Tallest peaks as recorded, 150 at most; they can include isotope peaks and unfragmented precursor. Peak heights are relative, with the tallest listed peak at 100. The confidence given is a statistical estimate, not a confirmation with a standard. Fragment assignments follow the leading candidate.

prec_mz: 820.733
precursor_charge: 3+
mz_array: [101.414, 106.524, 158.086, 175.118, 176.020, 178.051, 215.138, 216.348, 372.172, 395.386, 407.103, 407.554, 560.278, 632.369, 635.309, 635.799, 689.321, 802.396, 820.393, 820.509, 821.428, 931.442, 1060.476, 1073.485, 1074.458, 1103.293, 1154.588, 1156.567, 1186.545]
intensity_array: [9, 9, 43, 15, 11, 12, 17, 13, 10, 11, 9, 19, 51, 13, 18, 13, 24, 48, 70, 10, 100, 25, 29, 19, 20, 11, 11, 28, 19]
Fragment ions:
- 175.118: y1
- 215.138: internal LT
- 372.172: internal LEE
- 560.278: y4
- 635.309: b13-18^2
- 635.799: b13-17^2
- 689.321: y5
- 802.396: y6
- 931.442: y7
- 1060.476: y8
- 1073.485: b11
Assignment: RTASGAVDEDALTLEELEEQQR (high)
Mods: none | Chemical formula: C100H166N30O42 | Calculated monoisotopic mass: 2459.1776 Da | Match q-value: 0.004 | Species: Homo sapiens | Neutral mass: 2459.177 Da | Termini: one end was not made by the enzyme | Order taken from the database: R1-A11, L12-L14, E19-Q21

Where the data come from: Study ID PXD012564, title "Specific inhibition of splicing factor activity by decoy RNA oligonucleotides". Source species: Homo sapiens. Sample details: strain: HEK293; material: nuclear extract; extract: biotinylated RNA oligonucleotide pull-down. The enzyme used for digestion was trypsin. Instrument: Q Exactive. The software merged each recognised isotope cluster into one peak at charge 1.